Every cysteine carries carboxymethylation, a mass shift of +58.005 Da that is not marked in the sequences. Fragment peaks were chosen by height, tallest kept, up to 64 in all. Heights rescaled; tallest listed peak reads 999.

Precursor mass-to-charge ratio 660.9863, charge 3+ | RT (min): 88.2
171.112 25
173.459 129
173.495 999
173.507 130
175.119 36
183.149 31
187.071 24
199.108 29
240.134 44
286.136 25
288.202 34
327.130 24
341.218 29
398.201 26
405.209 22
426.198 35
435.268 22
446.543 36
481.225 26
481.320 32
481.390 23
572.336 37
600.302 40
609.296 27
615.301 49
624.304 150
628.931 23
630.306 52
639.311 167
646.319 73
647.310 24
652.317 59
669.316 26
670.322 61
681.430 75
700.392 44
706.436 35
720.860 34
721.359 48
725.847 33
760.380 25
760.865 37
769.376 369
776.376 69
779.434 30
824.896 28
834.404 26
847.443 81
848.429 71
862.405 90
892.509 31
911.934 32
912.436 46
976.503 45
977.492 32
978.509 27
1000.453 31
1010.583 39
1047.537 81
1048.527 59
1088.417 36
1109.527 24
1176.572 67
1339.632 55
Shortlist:
#1 GTVGEPTYEAEFQHFLR | 0.99
Calculated monoisotopic mass: 1979.9377 Da; Precursor mass error: -0.3 ppm; Intensity explained: 35%; Cleavages seen: 14 of 16; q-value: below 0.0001; Precursor neutral mass: 1979.937 Da
Identified fragments: 175.119 -> y1, 240.134 -> b3-H2O, 288.202 -> y2, 426.198 -> b5-H2O, 435.268 -> y3, 572.336 -> y4, 624.304 -> b7-H2O, 670.322 -> y10²⁺, 700.392 -> y5, 720.860 -> y11²⁺, 721.359 -> y11²⁺ 13C, 760.380 -> y12-H2O²⁺, 760.865 -> y12-NH3²⁺, 769.376 -> y12²⁺, 824.896 -> y13-H2O²⁺, 847.443 -> y6, 862.405 -> y14²⁺, 911.934 -> y15²⁺, 912.436 -> y15²⁺ 13C, 976.503 -> y7, 1047.537 -> y8, 1176.572 -> y9, 1339.632 -> y10

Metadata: The sample was prepared from Sus scrofa. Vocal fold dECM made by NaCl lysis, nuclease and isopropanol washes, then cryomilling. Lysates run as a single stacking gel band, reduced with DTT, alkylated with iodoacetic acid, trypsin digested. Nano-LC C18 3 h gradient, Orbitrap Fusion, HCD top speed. Conditions of this sample: material: vocal fold; treatment: decellularized. Protein digestion was performed with trypsin. Acquisition instrument: Orbitrap Fusion.